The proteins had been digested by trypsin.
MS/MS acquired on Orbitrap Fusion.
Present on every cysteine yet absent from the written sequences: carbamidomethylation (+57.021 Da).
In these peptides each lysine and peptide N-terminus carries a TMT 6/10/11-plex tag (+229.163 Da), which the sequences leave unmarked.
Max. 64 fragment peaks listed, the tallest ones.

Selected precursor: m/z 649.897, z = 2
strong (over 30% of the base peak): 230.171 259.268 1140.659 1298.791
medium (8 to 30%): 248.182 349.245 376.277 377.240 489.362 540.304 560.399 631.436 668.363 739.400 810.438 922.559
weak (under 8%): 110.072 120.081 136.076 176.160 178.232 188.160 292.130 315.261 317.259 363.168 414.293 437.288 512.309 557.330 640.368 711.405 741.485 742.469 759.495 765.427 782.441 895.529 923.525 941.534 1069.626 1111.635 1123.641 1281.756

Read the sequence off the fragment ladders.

The precursor ion at m/z 649.897 carries charge 2+, so its neutral mass is 1297.779 Da.

The y ions, taken from the C-terminus, build up from water plus a proton (19.018):
y1 376.277: +357.259 = K(+229.16)
y2 489.362: +113.085 = L/I
y3 560.399: +71.037 = A
y4 631.436: +71.037 = A
y5 759.495: +128.059 = Q
y6 922.559: +163.064 = Y
Last y ion to whole peptide (MH+): 376.23 = F with the terminal +229.16

b series, N-terminal residue first, counted from a proton (1.007):
b1 377.240: +376.233 = F with the terminal +229.16
b2 540.304: +163.064 = Y
b3 668.363: +128.059 = Q
b4 739.400: +71.037 = A
b5 810.438: +71.038 = A
b6 923.525: +113.087 = L/I
MH+ minus water minus the last b ion: 357.25 = K(+229.16)

Sequence matched: FYQAALK (theoretical mass 1297.780 Da). Caveat: nothing in these steps tells L from I.

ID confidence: high, 99%
Peak assignments: prec = 1298.79; cleaved tag = 230.17; b3 = 668.36; b5 = 810.44; y1 = 376.28; b1 = 377.24; b4 = 739.40; y4 = 631.44; y6 = 922.56; b2 = 540.30; y3 = 560.40; y2 = 489.36; a1 = 349.25; b6 = 923.53; y5 = 759.50; a2 = 512.31; a3 = 640.37; y5-NH3 = 742.47; a4 = 711.41; a5 = 782.44; a6 = 895.53; immonium Y = 136.08; YQA internal = 363.17; immonium F = 120.08